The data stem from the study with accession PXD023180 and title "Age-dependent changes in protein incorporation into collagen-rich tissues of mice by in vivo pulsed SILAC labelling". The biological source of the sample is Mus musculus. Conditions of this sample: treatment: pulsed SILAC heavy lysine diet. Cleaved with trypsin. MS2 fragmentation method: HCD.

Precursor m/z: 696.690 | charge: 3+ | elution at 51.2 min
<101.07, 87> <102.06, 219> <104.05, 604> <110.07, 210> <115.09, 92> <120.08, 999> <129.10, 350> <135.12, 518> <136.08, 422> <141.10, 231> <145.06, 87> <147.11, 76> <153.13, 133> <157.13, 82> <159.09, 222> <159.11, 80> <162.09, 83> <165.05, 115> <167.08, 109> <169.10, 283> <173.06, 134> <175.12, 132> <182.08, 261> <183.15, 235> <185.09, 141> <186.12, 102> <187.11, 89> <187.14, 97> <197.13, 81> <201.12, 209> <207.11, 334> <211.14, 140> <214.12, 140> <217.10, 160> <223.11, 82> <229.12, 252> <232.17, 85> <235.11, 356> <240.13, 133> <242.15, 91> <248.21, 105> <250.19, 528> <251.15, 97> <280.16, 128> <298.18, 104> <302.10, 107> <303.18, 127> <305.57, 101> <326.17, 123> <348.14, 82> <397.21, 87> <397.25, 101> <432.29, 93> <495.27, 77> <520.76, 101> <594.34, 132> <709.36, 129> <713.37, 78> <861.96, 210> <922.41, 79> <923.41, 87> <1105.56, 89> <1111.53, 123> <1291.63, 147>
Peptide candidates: {"FSMPSLK[+6.0201]GEGPELDVNMPK[+6.0201]": "high"}
Mods: a heavy SILAC label on K7 and a heavy SILAC label on K19 | Formula: C79[13C]12H146N22O29S2 | Calculated mass: 2087.0470 Da | Explained intensity: 47% | Bonds covered: 10 of 18 | Source protein: AHNAK nucleoprotein (Ahnak, E9Q616) | Residues: 1005-1023 | Organism: Mus musculus
Peaks accounted for: 120.08 [imm(F)], 104.05 [imm(M)], 250.19 [y2], 135.12 [y1-H2O], 235.11 [b2], 207.11 [a2], 102.06 [imm(E)], 861.96 [y16²⁺], 217.10 [b2-H2O], 1291.63 [y12], 153.13 [y1], 594.34 [y5], 709.36 [y6], 280.16 [int(PSL-H2O)], 298.18 [int(PSL)], 432.29 [int(PSLK[+6.0201])], 1105.56 [y10], 397.21 [int(GPEL)], 232.17 [y2-H2O], 348.14 [b3-H2O], 713.37 [y13²⁺], 495.27 [y4]